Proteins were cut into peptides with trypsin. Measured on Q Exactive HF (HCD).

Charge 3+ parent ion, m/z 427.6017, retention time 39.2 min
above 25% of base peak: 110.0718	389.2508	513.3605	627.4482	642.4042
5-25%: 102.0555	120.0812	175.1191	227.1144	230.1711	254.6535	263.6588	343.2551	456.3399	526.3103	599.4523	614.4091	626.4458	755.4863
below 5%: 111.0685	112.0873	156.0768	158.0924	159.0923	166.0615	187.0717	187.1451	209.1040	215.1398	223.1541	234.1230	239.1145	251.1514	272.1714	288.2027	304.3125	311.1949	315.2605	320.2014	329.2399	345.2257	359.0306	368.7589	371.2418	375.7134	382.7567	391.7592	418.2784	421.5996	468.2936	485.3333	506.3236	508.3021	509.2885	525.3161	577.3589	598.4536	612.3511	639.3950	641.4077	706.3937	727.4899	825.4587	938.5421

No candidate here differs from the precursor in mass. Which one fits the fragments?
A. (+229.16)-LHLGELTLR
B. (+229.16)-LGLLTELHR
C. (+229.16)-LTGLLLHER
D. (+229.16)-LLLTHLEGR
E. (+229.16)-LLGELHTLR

The peptide is (+229.16)-LLGELHTLR (E). Matched ions (b and y): 5 for A, 6 for B, 5 for C, 5 for D and 14 for E.

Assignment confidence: very strong, 99%
Annotated peaks:
102.0555 → imm. E
110.0718 → imm. H
112.0873 → imm. R-NH3
158.0924 → y1-NH3
175.1191 → y1
187.0717 → internal GE
187.1451 → internal TL-CO
215.1398 → internal TL
223.1541 → internal LH-CO
230.1711 → whole tag
239.1145 → internal HT
251.1514 → internal LH
254.6535 → y4-H2O++
263.6588 → y4++
288.2027 → y2
311.1949 → y5-H2O++
315.2605 → a1
320.2014 → y5++
343.2551 → b1
371.2418 → y3-H2O
375.7134 → y6-H2O++
389.2508 → y3
421.5996 → parent-H2O+++
456.3399 → b2
508.3021 → y4-H2O
509.2885 → y4-NH3
513.3605 → b3
526.3103 → y4
614.4091 → a4
639.3950 → y5
642.4042 → b4
727.4899 → a5
755.4863 → b5
825.4587 → y7
938.5421 → y8